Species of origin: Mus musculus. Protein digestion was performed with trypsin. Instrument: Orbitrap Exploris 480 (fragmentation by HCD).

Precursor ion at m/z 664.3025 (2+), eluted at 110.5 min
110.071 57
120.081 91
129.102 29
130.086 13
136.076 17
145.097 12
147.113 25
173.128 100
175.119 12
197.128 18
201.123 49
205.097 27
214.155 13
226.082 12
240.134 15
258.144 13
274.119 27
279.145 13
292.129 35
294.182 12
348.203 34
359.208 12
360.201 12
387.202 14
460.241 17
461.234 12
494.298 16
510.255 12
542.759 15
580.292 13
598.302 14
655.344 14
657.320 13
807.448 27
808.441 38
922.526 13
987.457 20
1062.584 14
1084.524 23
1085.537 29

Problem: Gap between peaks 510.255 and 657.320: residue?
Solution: With a residue mass of 147.068, phenylalanine (F) matches the gap of 147.065.

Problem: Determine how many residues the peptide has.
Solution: A total of 11 residues.

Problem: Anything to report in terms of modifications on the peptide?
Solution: Negative.

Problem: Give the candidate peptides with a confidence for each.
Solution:
- ENPGSWFSEFK (99%)

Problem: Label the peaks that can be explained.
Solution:
120.081  immonium F
129.102  y1-H2O
130.086  y1-NH3
147.113  y1
226.082  b2-H2O
294.182  y2
510.255  y4
542.759  y9^2+
657.320  y5
987.457  y8